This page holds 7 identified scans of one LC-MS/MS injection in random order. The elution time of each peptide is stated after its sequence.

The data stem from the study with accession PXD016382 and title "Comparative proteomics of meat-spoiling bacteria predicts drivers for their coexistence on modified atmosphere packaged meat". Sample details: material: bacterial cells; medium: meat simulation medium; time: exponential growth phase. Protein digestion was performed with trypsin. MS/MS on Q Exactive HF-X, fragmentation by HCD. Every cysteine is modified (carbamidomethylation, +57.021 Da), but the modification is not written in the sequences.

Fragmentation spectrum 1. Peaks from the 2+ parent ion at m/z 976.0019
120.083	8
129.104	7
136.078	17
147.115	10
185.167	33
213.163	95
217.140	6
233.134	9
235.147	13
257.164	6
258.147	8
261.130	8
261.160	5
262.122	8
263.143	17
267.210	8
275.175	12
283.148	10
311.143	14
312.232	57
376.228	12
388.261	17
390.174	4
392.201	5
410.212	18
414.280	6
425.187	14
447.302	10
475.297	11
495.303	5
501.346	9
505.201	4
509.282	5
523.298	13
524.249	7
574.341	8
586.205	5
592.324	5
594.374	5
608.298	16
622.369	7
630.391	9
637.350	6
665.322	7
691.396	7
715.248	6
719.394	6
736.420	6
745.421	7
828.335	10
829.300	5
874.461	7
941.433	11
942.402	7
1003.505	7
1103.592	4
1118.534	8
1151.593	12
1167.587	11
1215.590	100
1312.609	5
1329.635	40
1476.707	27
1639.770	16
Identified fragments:
147.12: y1 +K
275.18: y2 +Q
388.26: y3 +I
501.35: y4 +I
630.39: y5 +E
745.42: y6 +D
874.46: y7 +E
1003.51: y8 +E
1118.53: y9 +D
1215.59: y10 +P
608.30: y10^2
1329.64: y11 +N
665.32: y11^2
1476.71: y12 +F
1639.77: y13 +Y
213.16: b2 +VL
312.23: b3 +V
475.30: b4 +Y
622.37: b5 +F
129.10: y1-H2O
257.16: y2-H2O
258.15: y2-NH3
1312.61: y11-NH3
185.17: a2
447.30: a4
594.37: a5
235.15: int(VY-CO)
262.12: int(FN)
263.14: int(VY)
283.15: int(YF-CO)
311.14: int(YF)
376.23: int(LVY)
410.21: int(VYF)
425.19: int(YFN)
523.30: int(LVYF)
586.21: int(PDEED)
715.25: int(PDEEDE)
120.08: immonium F
136.08: immonium Y
Putative peptide: VLVYFNPDEEDEIIQK - firm
RT (min): 54.6

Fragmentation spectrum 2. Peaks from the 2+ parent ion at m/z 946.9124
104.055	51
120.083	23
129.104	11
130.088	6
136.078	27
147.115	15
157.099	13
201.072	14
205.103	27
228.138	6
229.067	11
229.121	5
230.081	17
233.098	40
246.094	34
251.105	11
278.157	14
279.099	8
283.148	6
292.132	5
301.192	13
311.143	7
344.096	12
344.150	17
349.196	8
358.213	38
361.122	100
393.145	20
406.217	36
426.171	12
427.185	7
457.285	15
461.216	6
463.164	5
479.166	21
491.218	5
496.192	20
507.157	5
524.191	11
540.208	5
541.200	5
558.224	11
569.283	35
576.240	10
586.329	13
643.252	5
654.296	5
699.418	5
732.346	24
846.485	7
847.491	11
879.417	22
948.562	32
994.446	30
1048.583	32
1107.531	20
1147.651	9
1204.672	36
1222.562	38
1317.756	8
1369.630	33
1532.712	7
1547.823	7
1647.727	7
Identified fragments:
147.12: y1 +K
278.16: y2 +M
349.20: y3 +A
406.22: y4 +G
569.28: y5 +Y
732.35: y6 +Y
879.42: y7 +F
994.45: y8 +D
1107.53: y9 +L
1222.56: y10 +D
1369.63: y11 +F
1647.73: y13 +DY
246.09: b2 +MN
361.12: b3 +D
524.19: b4 +Y
129.10: y1-H2O
130.09: y1-NH3
229.07: b2-NH3
344.10: b3-NH3
507.16: b4-NH3
496.19: a4
229.12: int(DL)
230.08: int(ND)
251.11: int(DY-CO)
279.10: int(DY)
283.15: int(YF-CO)
292.13: int(YGA)
311.14: int(YF)
344.15: int(DLD)
393.15: int(NDY)
426.17: int(DYF)
491.22: int(FDLD)
541.20: int(DYFD)
104.06: immonium M
120.08: immonium F
136.08: immonium Y
Putative peptide: MNDYFDLDFYYGAMK - firm
Likely co-fragmented peptide: TMIDDLGVTTFIEVGPGK, charge 2, m/z 947.00; its peaks: b2 233.10, y3 301.19, y4 358.21, y5 457.29, b4 461.22, b5 576.24, y6 586.33, y8 846.49, y10 1048.58, y11 1147.65, y12 1204.67, y13 1317.76, y15 1547.82
RT (min): 61.3

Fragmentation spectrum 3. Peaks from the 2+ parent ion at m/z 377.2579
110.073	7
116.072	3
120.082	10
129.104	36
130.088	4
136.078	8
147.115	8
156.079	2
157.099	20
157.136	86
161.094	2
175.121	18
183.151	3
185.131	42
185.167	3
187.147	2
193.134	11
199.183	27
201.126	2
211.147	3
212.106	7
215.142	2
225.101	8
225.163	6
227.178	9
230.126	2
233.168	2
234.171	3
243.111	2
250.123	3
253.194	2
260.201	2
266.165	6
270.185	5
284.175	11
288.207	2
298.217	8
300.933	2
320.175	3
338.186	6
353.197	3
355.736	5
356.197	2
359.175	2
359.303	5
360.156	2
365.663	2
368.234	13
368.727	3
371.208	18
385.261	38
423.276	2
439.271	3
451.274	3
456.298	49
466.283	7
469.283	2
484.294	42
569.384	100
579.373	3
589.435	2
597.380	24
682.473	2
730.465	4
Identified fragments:
175.12: y1 +R
288.21: y2 +I
385.26: y3 +P
456.30: y4 +A
569.38: y5 +L
682.47: y6 +L
185.13: b2 +AL
298.22: b3 +L
368.23: y3-NH3
439.27: y4-NH3
157.14: a2
183.15: int(PI-CO)
199.18: int(LL-CO)
211.15: int(PI)
227.18: int(LL)
Putative peptide: ALLAPIR - firm
RT (min): 43.5

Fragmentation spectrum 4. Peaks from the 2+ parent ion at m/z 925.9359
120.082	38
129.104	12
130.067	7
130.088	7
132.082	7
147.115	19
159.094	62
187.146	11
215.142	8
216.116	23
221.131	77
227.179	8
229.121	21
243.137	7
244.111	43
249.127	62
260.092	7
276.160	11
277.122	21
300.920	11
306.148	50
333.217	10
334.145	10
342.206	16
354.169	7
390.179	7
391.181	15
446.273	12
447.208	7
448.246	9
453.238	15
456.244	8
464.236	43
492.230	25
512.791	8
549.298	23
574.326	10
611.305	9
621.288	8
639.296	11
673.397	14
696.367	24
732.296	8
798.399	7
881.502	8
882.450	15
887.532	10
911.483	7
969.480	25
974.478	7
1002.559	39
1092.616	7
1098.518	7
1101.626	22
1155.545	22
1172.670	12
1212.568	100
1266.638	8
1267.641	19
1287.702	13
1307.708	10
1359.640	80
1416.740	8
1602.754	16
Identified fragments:
147.12: y1 +K
333.22: y3 +SV
448.25: y4 +D
549.30: y5 +T
696.37: y6 +F
882.45: y7 +W
969.48: y8 +S
1098.52: y9 +E
1155.55: y10 +G
1212.57: y11 +G
1359.64: y12 +F
1602.75: y14 +GW
249.13: b2 +TF
306.15: b3 +G
492.23: b4 +W
639.30: b5 +F
129.10: y1-H2O
130.09: y1-NH3
621.29: b5-H2O
221.13: a2
464.24: a4
611.31: a5
216.12: int(GW-CO)
244.11: int(GW)
391.18: int(FGW)
120.08: immonium F
159.09: immonium W
Putative peptide: TFGWFGGESWFTDSVK - firm
Likely co-fragmented peptide: FEGTEDAVDTIVQAVEK, charge 2, m/z 925.96; its peaks: y2 276.16, b2 277.12, b3 334.15, y5 574.33, y6 673.40, y8 887.53, y9 1002.56, y10 1101.63, y11 1172.67, y12 1287.70, y13 1416.74
RT (min): 63.6

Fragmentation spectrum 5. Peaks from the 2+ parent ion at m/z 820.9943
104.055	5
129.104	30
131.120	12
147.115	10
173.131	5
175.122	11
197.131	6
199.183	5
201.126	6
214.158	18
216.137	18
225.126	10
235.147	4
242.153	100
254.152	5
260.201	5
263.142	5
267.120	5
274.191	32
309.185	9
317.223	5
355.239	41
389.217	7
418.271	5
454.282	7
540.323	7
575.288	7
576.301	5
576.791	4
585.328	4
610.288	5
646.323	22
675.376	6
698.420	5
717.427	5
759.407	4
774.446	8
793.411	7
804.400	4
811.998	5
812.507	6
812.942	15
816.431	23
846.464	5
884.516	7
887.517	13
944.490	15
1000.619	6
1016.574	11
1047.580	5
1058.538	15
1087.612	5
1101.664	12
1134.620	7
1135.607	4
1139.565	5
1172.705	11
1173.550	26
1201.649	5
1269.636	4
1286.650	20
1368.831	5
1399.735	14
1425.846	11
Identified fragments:
147.12: y1 +K
260.20: y2 +L
418.27: y4 +GT
675.38: y6 +QE
774.45: y7 +V
1000.62: y9 +LL
1101.66: y10 +T
1172.71: y11 +A
1368.83: y13 +PV
1425.85: y14 +G
216.14: b2 +SK
540.32: b6
129.10: y1-H2O
Putative peptide: SKGPVATLLVQEGTLK - firm
Likely co-fragmented peptide: IQIIDNGAGIAADDVR, charge 2, m/z 820.95; its peaks: y1 175.12, b2 242.15, y2 274.19, b3 355.24, y3 389.22, y5 575.29, y6 646.32, y7 759.41, y8 816.43, y10 944.49, y11 1058.54, y13 1286.65, y14 1399.74
RT (min): 47.8

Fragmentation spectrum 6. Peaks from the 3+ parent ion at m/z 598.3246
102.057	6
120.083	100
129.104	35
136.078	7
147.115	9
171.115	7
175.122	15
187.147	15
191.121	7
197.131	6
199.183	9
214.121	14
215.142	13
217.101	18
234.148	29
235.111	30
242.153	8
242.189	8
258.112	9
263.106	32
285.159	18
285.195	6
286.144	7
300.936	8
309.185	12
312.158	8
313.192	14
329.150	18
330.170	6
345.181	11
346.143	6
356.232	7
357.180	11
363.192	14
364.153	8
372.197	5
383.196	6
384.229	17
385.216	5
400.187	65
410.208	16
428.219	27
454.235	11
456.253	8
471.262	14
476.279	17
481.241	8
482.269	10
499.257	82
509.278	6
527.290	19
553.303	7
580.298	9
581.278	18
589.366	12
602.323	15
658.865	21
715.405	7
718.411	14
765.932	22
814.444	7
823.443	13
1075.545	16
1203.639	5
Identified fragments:
147.12: y1 +K
234.15: y2 +S
363.19: y3 +E
476.28: y4 +I
589.37: y5 +I
1203.64: y11
602.32: y11^2
658.87: y12^2 +L
715.41: y13^2 +I
765.93: y14^2 +T
823.44: y15^2 +D
263.11: b2 +FD
364.15: b3 +T
1075.55: b10
129.10: y1-H2O
345.18: y3-H2O
814.44: y15-H2O^2
346.14: b3-H2O
235.11: a2
258.11: int(GAE)
312.16: int(DTI-H2O)
330.17: int(DTI)
471.26: int(LKDN)
102.06: immonium E
120.08: immonium F
Putative peptide: FDTILKDNGAEIIESK - firm
RT (min): 47.5

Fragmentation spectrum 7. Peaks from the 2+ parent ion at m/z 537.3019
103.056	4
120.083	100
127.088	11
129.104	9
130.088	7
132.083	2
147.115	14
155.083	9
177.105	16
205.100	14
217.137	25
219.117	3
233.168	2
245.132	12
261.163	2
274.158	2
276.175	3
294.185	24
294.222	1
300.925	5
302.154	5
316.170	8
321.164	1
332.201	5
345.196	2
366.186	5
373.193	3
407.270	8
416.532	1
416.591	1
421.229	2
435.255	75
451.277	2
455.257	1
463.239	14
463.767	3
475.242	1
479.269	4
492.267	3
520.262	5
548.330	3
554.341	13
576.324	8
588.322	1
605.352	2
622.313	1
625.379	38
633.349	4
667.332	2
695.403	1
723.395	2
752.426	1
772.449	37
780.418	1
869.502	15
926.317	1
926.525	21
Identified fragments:
147.12: y1 +K
294.19: y2 +F
407.27: y3 +I
554.34: y4 +F
625.38: y5 +A
772.45: y6 +F
869.50: y7 +P
435.26: y7^2
926.53: y8 +G
463.77: y8^2
205.10: b2 +FG
302.15: b3 +P
520.26: b5 +FA
667.33: b6 +F
780.42: b7 +I
129.10: y1-H2O
130.09: y1-NH3
276.18: y2-H2O
455.26: y8-NH3^2
177.11: a2
274.16: a3
492.27: a5
752.43: a7
127.09: int(GP-CO)
155.08: int(GP)
217.14: int(PF-CO)
219.12: int(FA)
233.17: int(FI-CO)
245.13: int(PF)
261.16: int(FI)
316.17: int(PFA)
332.20: int(AFI)
366.19: int(FAF)
373.19: int(GPFA)
463.24: int(PFAF)
479.27: int(FAFI)
576.32: int(PFAFI)
723.40: int(PFAFIF)
120.08: immonium F
Putative peptide: FGPFAFIFK - firm
RT (min): 65.1